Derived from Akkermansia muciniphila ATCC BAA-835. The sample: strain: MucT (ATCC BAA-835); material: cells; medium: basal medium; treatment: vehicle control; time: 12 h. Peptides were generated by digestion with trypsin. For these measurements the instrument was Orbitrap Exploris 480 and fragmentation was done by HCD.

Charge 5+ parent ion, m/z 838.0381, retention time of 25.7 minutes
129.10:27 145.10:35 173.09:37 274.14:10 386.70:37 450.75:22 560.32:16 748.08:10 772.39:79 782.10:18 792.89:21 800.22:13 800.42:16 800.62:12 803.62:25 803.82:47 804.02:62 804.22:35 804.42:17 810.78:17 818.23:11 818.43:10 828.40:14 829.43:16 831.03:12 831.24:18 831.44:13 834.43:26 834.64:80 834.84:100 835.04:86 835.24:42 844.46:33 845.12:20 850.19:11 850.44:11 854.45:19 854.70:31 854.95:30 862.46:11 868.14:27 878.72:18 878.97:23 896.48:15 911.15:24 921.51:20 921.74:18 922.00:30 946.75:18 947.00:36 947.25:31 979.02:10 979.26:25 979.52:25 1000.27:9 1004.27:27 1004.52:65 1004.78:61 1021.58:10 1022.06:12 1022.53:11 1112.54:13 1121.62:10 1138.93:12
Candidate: TATETTAHWITNKEATSTEASINIARPYVKKPDTVANR - 90%
Modified residues: none
Formula: C181H293N53O61
Monoisotopic mass: 4185.1454 Da
Intensity explained: 55%
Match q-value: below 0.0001
Protein: Peptidase M16 domain protein (Amuc_0576, B2UPD6)
Species: Akkermansia muciniphila
Observed mass: 4185.154 Da
Order not shown by the fragments: T1-A2, E4-I10, T11-K13, S17-T18, E19-A20, S21-K30, P32-D33, T34-R38
Peak annotations: 560.32 y5, 772.39 y7, 386.70 y7²⁺, 450.75 y8²⁺, 1021.58 y18²⁺, 1121.62 y20²⁺, 748.08 y20³⁺, 810.78 y22³⁺, 844.46 y23³⁺, 868.14 y24³⁺, 911.15 y25³⁺, 803.62 y36⁵⁺, 173.09 b2, 274.14 b3, 1112.54 b10, 792.89 b14²⁺, 828.40 b15²⁺, 1138.93 b31³⁺, 145.10 a2, 834.43 precursor-H2O⁵⁺, 834.64 precursor-NH3⁵⁺, 803.82 y36⁵⁺ 13C, 804.02 y36⁵⁺ 13C2, 804.22 y36⁵⁺ 13C3, 834.84 precursor-NH3⁵⁺ 13C, 835.04 precursor-NH3⁵⁺ 13C2, 835.24 precursor-NH3⁵⁺ 13C3